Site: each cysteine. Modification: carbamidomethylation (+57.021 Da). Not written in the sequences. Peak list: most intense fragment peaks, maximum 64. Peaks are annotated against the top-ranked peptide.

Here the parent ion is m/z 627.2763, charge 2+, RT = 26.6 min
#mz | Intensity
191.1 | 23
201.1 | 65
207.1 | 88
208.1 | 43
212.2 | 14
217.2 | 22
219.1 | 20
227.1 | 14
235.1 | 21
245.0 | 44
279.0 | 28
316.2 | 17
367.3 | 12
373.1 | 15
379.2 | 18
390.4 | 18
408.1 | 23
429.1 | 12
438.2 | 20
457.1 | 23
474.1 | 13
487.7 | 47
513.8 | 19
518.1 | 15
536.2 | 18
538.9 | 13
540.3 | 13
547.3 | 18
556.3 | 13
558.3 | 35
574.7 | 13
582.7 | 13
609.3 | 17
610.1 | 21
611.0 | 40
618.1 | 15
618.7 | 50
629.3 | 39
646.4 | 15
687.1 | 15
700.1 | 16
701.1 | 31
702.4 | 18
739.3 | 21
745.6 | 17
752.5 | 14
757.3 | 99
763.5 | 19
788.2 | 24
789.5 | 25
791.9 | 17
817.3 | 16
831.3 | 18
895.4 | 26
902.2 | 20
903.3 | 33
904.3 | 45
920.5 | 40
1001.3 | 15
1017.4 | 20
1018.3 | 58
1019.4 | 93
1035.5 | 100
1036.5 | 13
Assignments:
1035.5  y(9)+
457.1  b(4)+
558.3  b(5)+
629.3  b(6)+
757.3  b(7)+
920.5  b(8)+
316.2  y(3)-H2O+
201.1  b(2)-H2O+
540.3  b(5)-H2O+
739.3  b(7)-H2O+
191.1  a(2)+
219.1  y(2)+ or b(2)+
1036.5  y(9)+ 13C
Call: AFTHTAQYDEA [99%]
Modified residues: none
Elemental formula: C55H76N14O20
Monoisotopic mass: 1252.5360 Da
Error: +1.6 ppm
Intensity explained: 28%
Bond coverage: 6 of 10
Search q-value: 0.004
Protein: Bifunctional purine biosynthesis protein ATIC (Atic, Q9CWJ9)
Protein positions: 178-188
Observed mass: 1252.538 Da
Order taken from the database: A1-F2, T3-H4, D9-A11

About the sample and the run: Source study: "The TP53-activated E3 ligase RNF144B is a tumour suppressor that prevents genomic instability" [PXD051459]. Species sampled: Mus musculus. The sample: material: oncogene-expressing (E1A, HRas G12V) mouse embryonic fibroblasts; genotype: control shRNA (Renilla); medium: DMEM with 10% FBS. Digested with trypsin. Recorded with HCD fragmentation (instrument: Orbitrap Eclipse). Low-resolution MS/MS; allow 0.5 m/z on fragment masses.